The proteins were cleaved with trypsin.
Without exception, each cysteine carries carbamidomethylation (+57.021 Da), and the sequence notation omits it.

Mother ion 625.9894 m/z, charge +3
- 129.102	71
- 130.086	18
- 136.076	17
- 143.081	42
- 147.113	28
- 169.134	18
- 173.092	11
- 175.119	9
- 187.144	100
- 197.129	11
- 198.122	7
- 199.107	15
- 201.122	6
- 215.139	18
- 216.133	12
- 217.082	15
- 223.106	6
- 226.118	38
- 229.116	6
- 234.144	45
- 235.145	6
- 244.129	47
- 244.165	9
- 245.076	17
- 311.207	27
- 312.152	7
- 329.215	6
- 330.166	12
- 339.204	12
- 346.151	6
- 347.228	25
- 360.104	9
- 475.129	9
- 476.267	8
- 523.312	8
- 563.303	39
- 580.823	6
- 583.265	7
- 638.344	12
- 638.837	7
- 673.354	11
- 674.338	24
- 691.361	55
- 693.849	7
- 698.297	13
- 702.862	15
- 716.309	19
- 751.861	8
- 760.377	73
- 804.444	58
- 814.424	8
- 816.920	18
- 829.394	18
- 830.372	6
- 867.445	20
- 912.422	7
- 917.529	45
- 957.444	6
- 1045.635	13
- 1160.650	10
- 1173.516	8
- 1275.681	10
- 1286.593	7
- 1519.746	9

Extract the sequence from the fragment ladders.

Given a precursor m/z of 625.9894 and a charge of 3+, the neutral mass equals 1874.946 Da.

y series from the C-terminal end, starting value H2O + H+ (19.018):
y1 147.113: +128.095 = K
y2 234.144: +87.031 = S
y3 347.228: +113.084 = L/I
y4 476.267: +129.039 = E
y5 563.303: +87.036 = S
y6 691.361: +128.058 = Q
y7 804.444: +113.083 = L/I
y8 917.529: +113.085 = L/I
y10 1160.650: +243.121 = a gap that fits D + K, or R + S (order open)
y11 1275.681: +115.031 = D
y13 1519.746: +244.065 = a gap that fits D + E (order open)
MH+ exceeds the last y ion by 356.21, corresponding to an unassigned stretch

b series read N-terminus first; origin at a proton (1.007):
b2 143.081: +142.074 = maybe A + A
b3 244.129: +101.048 = T
b 716.309: +472.180 = an unassigned stretch

Given the precursor mass, the b ion at 244.129 and the y ion at 1519.746 break bonds that are 113.09 apart: L/I

Putting the steps together: (142.074 Da)TL(244.065 Da)D(243.121 Da)LLQSELSK. This is not a full sequence. Mass does not tell L from I, so L stands for either.

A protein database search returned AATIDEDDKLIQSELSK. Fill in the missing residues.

Gap 142.074 -> AA (142.074)
Gap 244.065 -> DE (244.070)
Gap 243.121 -> DK (243.122)
Its calculated mass is 1874.947 Da, and the precursor gives 1874.946.

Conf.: confident
Annotated peaks:
m/z 129.102: y1-H2O
m/z 130.086: y1-NH3
m/z 143.081: b2
m/z 147.113: y1
m/z 173.092: int(AT)
m/z 187.144: int(TI-CO)
m/z 197.129: int(TI-H2O)
m/z 201.122: int(LS)
m/z 215.139: int(TI)
m/z 216.133: a3
m/z 217.082: int(SE)
m/z 226.118: b3-H2O
m/z 229.116: int(ID)
m/z 234.144: y2
m/z 244.129: b3
m/z 245.076: int(DE)
m/z 312.152: int(TID-H2O)
m/z 329.215: y3-H2O
m/z 330.166: int(TID)
m/z 339.204: b4-H2O
m/z 347.228: y3
m/z 360.104: int(DED)
m/z 475.129: int(DEDD)
m/z 476.267: y4
m/z 523.312: y9++
m/z 563.303: y5
m/z 580.823: y10++
m/z 638.344: y11++
m/z 673.354: y6-H2O
m/z 674.338: y6-NH3
m/z 691.361: y6
m/z 698.297: b7-H2O
m/z 702.862: y12++
m/z 716.309: b7
m/z 751.861: y13-NH3++
m/z 760.377: y13++
m/z 804.444: y7
m/z 816.920: y14++
m/z 867.445: y15++
m/z 917.529: y8
m/z 1160.650: y10
m/z 1275.681: y11
m/z 1519.746: y13